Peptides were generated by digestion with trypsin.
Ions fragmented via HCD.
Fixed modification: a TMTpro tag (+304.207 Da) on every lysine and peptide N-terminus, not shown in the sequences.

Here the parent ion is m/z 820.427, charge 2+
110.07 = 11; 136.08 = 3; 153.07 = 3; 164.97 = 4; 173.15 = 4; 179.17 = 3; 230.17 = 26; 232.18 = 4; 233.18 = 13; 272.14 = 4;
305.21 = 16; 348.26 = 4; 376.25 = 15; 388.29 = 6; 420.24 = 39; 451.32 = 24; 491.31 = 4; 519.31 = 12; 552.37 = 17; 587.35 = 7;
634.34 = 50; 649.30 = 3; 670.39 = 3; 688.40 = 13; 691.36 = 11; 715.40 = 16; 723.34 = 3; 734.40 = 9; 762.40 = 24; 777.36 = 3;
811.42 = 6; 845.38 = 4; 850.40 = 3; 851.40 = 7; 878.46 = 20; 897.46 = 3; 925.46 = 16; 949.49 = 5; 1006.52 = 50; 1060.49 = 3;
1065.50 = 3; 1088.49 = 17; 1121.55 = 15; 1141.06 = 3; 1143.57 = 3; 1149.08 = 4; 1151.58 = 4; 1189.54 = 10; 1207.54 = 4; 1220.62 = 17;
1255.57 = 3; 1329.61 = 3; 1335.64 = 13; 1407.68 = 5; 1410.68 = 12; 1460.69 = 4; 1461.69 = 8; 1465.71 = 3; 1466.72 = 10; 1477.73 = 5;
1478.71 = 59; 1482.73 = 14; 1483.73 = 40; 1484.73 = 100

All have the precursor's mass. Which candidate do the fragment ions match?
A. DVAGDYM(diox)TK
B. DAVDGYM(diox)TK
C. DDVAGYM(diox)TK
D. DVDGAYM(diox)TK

Choice D, DVDGAYM(diox)TK.

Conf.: 0.90
Peak annotations:
| m/z | ion |
|---|---|
| 136.08 | imm. Y |
| 305.21 | whole tag |
| 420.24 | b1 |
| 451.32 | y1 |
| 491.31 | a2 |
| 519.31 | b2 |
| 552.37 | y2 |
| 634.34 | b3 |
| 691.36 | b4 |
| 715.40 | y3 |
| 734.40 | a5 |
| 762.40 | b5 |
| 811.42 | precursor-H2O 2+ |
| 878.46 | y4 |
| 897.46 | a6 |
| 925.46 | b6 |
| 949.49 | y5 |
| 1006.52 | y6 |
| 1060.49 | a7 |
| 1088.49 | b7 |
| 1121.55 | y7 |
| 1189.54 | b8 |
| 1220.62 | y8 |